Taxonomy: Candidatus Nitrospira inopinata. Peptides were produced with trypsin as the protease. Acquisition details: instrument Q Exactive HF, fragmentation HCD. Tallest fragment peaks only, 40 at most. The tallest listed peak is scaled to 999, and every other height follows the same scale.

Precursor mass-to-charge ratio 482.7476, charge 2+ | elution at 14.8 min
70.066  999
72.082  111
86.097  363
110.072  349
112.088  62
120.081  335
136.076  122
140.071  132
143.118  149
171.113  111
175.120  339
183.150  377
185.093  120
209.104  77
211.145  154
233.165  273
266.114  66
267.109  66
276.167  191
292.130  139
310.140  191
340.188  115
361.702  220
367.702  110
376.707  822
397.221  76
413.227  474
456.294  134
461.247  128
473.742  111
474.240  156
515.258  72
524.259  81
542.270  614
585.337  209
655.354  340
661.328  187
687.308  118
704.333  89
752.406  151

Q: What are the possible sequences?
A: (pyro)-QTPLEHTR, very strong, 99%

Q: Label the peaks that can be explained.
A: 70.066: Imm-P, 376.707: y6++, 542.270: y4+, 413.227: y3+, 183.150: int(PL-CO), 86.097: Imm-L/I, 110.072: Imm-H, 655.354: y5+, 175.120: y1+, 310.140: b3+, 276.167: y2+, 211.145: int(PL), 752.406: y6+, 292.130: b3-H2O+, 185.093: a2+, 340.188: int(PLE), 473.742: p-H2O++, 367.702: y6-H2O++, 524.259: y4-H2O+, 267.109: int(EH), 112.088: Imm-R-NH3

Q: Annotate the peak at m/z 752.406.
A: m/z 752.406: y6+, the last 6 residues (PLEHTR), charge 1+.

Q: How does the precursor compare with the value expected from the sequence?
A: The m/z calculates to 482.7460, so the error is +3.4 ppm.

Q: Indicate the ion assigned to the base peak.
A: m/z 70.066 corresponds to Imm-P, i.e. the immonium ion of proline.

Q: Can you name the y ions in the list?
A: y1, y2, y3, y4, y5 and y6.